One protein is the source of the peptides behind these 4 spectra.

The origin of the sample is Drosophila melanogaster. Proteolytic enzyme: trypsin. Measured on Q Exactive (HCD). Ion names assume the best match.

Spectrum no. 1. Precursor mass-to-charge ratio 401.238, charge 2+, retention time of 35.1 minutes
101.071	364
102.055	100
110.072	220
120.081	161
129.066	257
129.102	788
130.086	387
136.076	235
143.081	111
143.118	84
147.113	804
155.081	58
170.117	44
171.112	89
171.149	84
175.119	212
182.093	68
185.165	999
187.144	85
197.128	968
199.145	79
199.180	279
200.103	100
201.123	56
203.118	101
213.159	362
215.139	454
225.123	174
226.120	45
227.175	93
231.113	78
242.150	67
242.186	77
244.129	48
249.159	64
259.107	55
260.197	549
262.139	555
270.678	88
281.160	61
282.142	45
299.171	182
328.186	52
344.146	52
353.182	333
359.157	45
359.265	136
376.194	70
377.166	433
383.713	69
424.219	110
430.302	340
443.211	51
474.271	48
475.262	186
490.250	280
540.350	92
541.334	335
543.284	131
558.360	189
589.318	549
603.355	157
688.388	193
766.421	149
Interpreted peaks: y(1) +K = 147.11, y(2) +D = 262.14, y(3) +D = 377.17, y(4) +I = 490.25, y(5) +V = 589.32, y(6) +V = 688.39, b(2) +IV = 213.16, y(1)-H2O = 129.10, y(1)-NH3 = 130.09, y(2)-H2O = 244.13, y(3)-H2O = 359.16, a(2) = 185.17, internal VID = 328.19, internal IDD = 344.15, internal VIDD = 443.21
Putative peptide: IVVIDDK - very strong

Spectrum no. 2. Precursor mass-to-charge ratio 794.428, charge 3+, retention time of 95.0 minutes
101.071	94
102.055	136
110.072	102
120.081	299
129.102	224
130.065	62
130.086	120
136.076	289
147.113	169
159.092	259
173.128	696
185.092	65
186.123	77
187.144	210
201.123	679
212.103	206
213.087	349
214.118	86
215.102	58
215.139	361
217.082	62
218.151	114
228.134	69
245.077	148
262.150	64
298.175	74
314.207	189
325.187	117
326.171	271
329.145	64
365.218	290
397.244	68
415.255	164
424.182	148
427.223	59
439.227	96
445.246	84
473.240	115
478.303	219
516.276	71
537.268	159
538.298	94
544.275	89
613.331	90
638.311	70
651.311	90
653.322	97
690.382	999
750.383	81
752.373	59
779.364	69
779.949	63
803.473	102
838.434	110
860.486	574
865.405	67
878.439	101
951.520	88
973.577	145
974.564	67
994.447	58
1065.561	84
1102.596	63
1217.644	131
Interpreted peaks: y(1) +K = 147.11, y(2) +A = 218.15, y(3) +F = 365.22, y(4) +I = 478.30, y(6) +PD = 690.38, y(7) +I = 803.47, y(8) +G = 860.49, y(9) +I = 973.58, y(11) +DE = 1217.64, b(2) +TV = 201.12, b(3) +I = 314.21, b(4) +T = 415.26, b(8) = 838.43, b(9) +I = 951.52, b(10) +N = 1065.56, y(1)-H2O = 129.10, y(1)-NH3 = 130.09, b(4)-H2O = 397.24, a(2) = 173.13, internal PD-CO = 185.09, internal NV-CO = 186.12, internal IT-CO = 187.14, internal PN = 212.10, internal PD = 213.09, internal NV = 214.12, internal VD = 215.10, internal IT = 215.14, internal DE-CO = 217.08, internal NI = 228.13, internal DE = 245.08, internal PNI = 325.19, internal IPD = 326.17, internal NVD = 329.15, internal PDPN = 424.18, internal PDIF = 473.24, internal PDPNI = 537.27, internal PNINV = 538.30, internal PDIFA = 544.28, internal PDPNIN = 651.31, internal PNINVD = 653.32, imm(E) = 102.06, imm(F) = 120.08
Putative peptide: TVITPDPNINVDEIGIPDIFAK - very strong

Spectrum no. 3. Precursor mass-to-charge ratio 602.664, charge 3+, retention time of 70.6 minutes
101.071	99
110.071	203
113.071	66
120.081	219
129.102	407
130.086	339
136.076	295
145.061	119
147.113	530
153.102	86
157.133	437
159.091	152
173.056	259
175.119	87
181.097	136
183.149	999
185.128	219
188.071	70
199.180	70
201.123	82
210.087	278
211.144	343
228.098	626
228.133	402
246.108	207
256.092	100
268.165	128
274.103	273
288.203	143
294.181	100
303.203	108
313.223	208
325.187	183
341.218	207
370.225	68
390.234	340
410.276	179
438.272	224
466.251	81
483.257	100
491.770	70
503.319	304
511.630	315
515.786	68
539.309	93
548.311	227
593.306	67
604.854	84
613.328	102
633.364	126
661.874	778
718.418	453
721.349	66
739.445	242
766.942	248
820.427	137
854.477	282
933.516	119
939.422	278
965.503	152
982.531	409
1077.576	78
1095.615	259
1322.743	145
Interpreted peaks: y(1) +K = 147.11, y(3) +GV = 303.20, y(4) +S = 390.23, y(5) +I = 503.32, y(7) +HV = 739.45, y(7) 2+ = 370.23, y(8) +D = 854.48, y(9) +Q = 982.53, y(9) 2+ = 491.77, y(10) +I = 1095.62, y(10) 2+ = 548.31, y(11) 2+ +L = 604.85, y(12) 2+ +G = 633.36, y(13) +G = 1322.74, y(13) 2+ = 661.87, y(14) 2+ +L = 718.42, y(15) 2+ +P = 766.94, y(15) 3+ = 511.63, b(2) +DG = 173.06, b(3) +T = 274.10, y(1)-H2O = 129.10, y(1)-NH3 = 130.09, y(9)-NH3 = 965.50, y(9)-NH3 2+ = 483.26, y(10)-H2O 2+ = 539.31, b(3)-H2O = 256.09, a(2) = 145.06, a(3) = 246.11, internal PL-CO = 183.15, internal IS = 201.12, internal PL = 211.14, internal LGG = 228.13, internal PLG = 268.17, internal PLGG = 325.19, internal LGGL = 341.22, internal PLGGL = 438.27, imm(Q) = 101.07, imm(H) = 110.07
Putative peptide: DGTPLGGLIQDHVISGVK - very strong

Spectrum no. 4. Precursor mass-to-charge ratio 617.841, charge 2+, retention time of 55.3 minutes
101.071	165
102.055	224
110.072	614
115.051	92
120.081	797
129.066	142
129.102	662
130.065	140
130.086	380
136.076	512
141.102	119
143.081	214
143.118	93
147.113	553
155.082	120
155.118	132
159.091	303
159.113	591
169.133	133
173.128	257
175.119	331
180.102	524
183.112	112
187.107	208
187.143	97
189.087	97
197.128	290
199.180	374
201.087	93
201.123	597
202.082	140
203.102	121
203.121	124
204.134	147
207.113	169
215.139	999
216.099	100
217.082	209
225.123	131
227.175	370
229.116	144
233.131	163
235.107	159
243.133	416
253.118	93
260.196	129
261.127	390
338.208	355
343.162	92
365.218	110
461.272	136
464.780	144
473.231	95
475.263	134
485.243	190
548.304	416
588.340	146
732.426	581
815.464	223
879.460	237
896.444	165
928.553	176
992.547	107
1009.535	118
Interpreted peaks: y(1) +K = 147.11, y(2) +I = 260.20, y(4) +SN = 461.27, y(5) +S = 548.30, y(7) +LA = 732.43, y(8) +M[Oxidation] = 879.46, y(9) +L = 992.55, b(2) +EI = 243.13, y(1)-H2O = 129.10, y(1)-NH3 = 130.09, y(8)-CH4SO = 815.46, b(2)-H2O = 225.12, b(3)-H2O = 338.21, b(4)-H2O = 485.24, a(1) = 102.06, a(2) = 215.14
Putative peptide: EILM[Oxidation]LASSNIK - very strong

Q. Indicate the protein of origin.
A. DNA-directed RNA polymerase I subunit RPA1 (RpI1, P91875).